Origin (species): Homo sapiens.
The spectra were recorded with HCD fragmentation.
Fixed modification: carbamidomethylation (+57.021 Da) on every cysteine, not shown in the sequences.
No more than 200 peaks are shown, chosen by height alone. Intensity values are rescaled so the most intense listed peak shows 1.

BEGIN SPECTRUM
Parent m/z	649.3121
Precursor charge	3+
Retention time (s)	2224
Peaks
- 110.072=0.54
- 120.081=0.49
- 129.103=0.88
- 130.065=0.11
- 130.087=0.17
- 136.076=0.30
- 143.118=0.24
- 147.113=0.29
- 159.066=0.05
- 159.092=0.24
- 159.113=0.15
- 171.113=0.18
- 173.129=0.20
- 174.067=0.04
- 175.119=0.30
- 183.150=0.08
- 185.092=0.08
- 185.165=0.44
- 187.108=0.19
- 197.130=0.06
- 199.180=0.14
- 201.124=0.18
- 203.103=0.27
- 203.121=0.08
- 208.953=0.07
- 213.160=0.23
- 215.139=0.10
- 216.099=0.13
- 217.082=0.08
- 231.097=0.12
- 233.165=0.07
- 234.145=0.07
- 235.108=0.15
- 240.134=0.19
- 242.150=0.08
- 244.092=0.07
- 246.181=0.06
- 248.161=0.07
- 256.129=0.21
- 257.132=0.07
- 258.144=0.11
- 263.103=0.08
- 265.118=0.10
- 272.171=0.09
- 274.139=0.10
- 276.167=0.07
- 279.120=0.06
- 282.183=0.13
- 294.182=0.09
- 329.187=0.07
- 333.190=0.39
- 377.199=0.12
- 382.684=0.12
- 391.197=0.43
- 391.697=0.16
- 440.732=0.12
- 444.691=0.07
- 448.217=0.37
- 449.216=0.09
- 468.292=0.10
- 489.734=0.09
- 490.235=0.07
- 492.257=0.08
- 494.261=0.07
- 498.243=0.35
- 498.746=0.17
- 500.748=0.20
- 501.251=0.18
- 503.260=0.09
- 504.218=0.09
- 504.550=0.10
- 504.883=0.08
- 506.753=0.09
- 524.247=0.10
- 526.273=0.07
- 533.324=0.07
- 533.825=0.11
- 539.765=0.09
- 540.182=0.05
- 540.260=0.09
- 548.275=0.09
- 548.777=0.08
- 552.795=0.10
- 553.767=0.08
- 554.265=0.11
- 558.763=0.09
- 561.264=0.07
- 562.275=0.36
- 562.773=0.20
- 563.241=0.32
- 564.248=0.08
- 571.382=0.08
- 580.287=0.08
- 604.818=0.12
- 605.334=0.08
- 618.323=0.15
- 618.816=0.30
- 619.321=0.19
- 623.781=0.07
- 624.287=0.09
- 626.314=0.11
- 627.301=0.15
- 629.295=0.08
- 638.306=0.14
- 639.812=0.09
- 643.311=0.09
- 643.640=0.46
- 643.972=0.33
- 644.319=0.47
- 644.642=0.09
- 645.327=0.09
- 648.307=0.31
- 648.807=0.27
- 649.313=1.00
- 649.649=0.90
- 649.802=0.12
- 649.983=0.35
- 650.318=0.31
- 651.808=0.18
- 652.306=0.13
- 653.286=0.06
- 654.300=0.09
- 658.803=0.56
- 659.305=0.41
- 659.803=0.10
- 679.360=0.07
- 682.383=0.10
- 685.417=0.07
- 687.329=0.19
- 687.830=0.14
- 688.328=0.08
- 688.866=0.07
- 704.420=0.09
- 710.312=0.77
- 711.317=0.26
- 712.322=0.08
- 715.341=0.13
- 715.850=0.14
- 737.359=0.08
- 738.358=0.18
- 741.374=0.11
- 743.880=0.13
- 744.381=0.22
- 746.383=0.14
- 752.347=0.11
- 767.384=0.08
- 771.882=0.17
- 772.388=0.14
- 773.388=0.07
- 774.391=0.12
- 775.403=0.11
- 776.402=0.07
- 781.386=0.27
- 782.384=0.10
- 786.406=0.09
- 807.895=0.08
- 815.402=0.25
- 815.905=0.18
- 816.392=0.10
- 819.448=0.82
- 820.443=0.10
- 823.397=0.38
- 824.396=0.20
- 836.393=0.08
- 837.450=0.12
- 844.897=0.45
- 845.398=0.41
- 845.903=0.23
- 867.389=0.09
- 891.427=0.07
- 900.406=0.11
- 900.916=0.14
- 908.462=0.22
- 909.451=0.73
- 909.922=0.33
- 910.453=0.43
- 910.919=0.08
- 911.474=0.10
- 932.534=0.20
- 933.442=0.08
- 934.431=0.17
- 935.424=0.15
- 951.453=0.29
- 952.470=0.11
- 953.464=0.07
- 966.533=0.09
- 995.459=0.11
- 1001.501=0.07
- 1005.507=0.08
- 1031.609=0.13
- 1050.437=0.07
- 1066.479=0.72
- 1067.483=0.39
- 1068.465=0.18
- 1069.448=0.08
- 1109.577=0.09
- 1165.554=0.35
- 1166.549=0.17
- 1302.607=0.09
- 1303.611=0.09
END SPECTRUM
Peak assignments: y1 = 175.119, y3 = 333.190, y4 = 448.217, y5 = 563.241, y6 = 710.312, y7 = 823.397, y8 = 951.453, y9 = 1066.479, y10 = 1165.554, y11 = 1302.607, y11++ = 651.808, y12++ = 687.329, y15++ = 844.897, b2 = 258.144, b6 = 644.319, b7 = 781.386, b7++ = 391.197, b8++ = 440.732, b9++ = 498.243, b10++ = 562.275, b11++ = 618.816, y4-NH3++ = 216.099, y8-H2O = 933.442, y8-NH3 = 934.431, y15-NH3++ = 836.393, y16-H2O++ = 900.406, y16-NH3++ = 900.916, b2-H2O = 240.134, b6-H2O = 626.314, b6-NH3 = 627.301, b7-NH3++ = 382.684, b9-NH3++ = 489.734, b10-NH3++ = 553.767, precursor-H2O+++ = 643.311, precursor-NH3+++ = 643.640, precursor+++ = 649.313, internal-VA-CO = 143.118, internal-VA = 171.113, internal-ES = 217.082, internal-FD-CO = 235.108, internal-QL = 242.150, internal-DQ = 244.092, internal-FD = 263.103, imm H = 110.072, imm F = 120.081, b7++ iso1 = 391.697, y4 iso1 = 449.216, b9-NH3++ iso1 = 490.235, b9++ iso1 = 498.746, b10++ iso1 = 562.773, y5 iso1 = 564.248, b11++ iso1 = 619.321, precursor-NH3+++ iso1 = 643.972, b6 iso1 = 645.327, precursor+++ iso1 = 649.649, precursor+++ iso2 = 649.983, precursor+++ iso3 = 650.318, y11++ iso1 = 652.306, y12++ iso1 = 687.830, y12++ iso2 = 688.328, y6 iso1 = 711.317, y6 iso2 = 712.322, b7 iso1 = 782.384, y7 iso1 = 824.396, y15++ iso1 = 845.398, y15++ iso2 = 845.903, y9 iso1 = 1067.483, y10 iso1 = 1166.549, y11 iso1 = 1303.611
Top candidate: KESEVAHVDQLFDDASR
Conf.: 0.99
Could also be: none
PTMs: none
Formula: C82H128N24O31
Theoretical neutral mass: 1944.9177 Da
Share of listed intensity explained: 48%
Cleavages seen: 12 of 16
Source protein: Histone-lysine N-methyltransferase SETDB1 (SETDB1, Q15047)
Location: 71-87
Precursor neutral mass: 1944.914 Da
Residues the ladder does not order: K1-E2, S3-V5, A15-S16